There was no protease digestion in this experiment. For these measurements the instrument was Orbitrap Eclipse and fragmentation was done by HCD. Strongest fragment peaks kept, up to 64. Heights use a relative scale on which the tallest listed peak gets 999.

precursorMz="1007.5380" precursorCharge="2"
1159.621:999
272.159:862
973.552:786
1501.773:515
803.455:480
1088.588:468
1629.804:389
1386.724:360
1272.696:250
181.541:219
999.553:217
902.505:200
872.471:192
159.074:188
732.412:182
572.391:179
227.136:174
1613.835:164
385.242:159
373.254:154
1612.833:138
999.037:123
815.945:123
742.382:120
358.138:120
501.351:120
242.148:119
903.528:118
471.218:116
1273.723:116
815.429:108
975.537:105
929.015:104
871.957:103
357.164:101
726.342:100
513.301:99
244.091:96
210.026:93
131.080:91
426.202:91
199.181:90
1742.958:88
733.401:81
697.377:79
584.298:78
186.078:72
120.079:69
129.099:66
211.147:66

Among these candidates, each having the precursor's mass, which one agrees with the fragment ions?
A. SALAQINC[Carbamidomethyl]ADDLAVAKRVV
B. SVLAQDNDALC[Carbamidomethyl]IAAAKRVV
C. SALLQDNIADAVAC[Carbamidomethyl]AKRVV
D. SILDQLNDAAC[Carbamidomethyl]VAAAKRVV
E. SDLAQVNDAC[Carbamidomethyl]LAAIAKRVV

Candidate C: SALLQDNIADAVAC[Carbamidomethyl]AKRVV.

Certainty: 0.99
Labelled peaks:
a2	131.080
b2	159.074
int(LQ)	242.148
int(QD)	244.091
b3	272.159
y3	373.254
b4	385.242
int(LQDN)	471.218
y4	501.351
b5	513.301
y5	572.391
y6	732.412
b7	742.382
y7	803.455
y15++	815.429
y16++	871.957
y9	973.552
prec-NH3++	999.037
y10	1088.588
y11	1159.621
y12	1272.696
y14	1501.773
y15-NH3	1612.833
y15-NH3 isotope	1613.835